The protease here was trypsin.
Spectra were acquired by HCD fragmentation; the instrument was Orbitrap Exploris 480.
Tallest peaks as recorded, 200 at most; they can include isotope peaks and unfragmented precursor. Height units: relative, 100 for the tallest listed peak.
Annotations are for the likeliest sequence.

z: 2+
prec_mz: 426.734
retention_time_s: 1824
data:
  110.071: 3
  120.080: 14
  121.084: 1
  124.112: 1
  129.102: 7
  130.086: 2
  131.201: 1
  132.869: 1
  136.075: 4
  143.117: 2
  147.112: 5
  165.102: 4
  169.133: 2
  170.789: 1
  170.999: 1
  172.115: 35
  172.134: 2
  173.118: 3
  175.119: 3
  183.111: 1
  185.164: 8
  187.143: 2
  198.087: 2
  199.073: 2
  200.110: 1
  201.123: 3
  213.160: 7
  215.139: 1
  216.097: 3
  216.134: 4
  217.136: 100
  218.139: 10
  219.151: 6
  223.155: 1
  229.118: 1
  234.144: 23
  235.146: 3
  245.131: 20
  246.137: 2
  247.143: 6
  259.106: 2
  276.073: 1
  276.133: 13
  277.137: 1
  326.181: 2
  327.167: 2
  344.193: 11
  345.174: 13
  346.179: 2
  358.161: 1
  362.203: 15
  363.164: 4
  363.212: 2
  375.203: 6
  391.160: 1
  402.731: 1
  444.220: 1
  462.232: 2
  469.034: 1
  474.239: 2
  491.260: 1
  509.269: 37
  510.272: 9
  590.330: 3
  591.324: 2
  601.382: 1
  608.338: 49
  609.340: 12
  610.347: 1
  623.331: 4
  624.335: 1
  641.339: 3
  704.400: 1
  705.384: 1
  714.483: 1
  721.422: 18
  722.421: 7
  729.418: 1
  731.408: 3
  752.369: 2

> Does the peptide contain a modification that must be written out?
No modifications to list.

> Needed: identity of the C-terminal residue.
K, that is, lysine.

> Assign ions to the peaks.
120.080 -> F immonium, 121.084 -> F immonium iso1, 129.102 -> y1-H2O, 130.086 -> y1-NH3, 147.112 -> y1, 185.164 -> internal LV-CO, 198.087 -> internal QS-H2O, 213.160 -> internal LV, 216.097 -> internal QS, 216.134 -> y2-H2O, 217.136 -> a2, 218.139 -> a2 iso1, 234.144 -> y2, 235.146 -> y2 iso1, 245.131 -> b2, 246.137 -> b2 iso1, 247.143 -> internal VF, 276.133 -> internal FQ, 277.137 -> internal FQ iso1, 344.193 -> y3-H2O, 345.174 -> y3-NH3, 346.179 -> y3-NH3 iso1, 362.203 -> y3, 363.164 -> internal FQS, 375.203 -> internal VFQ, 462.232 -> internal VFQS, 491.260 -> y4-H2O, 509.269 -> y4, 510.272 -> y4 iso1, 590.330 -> y5-H2O, 608.338 -> y5, 609.340 -> y5 iso1, 610.347 -> y5 iso2, 704.400 -> y6-NH3, 721.422 -> y6, 722.421 -> y6 iso1

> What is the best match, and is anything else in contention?
MLVFQSK [99%]

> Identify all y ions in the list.
y1, y2, y3, y4, y5 and y6.

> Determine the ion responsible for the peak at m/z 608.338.
The peak at m/z 608.338 is y5: the last 5 residues (VFQSK), charge 1+.

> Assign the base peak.
The identity of the m/z 217.136 peak is a2: the first 2 residues (ML), charge 1+, minus CO.

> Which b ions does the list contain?
b2.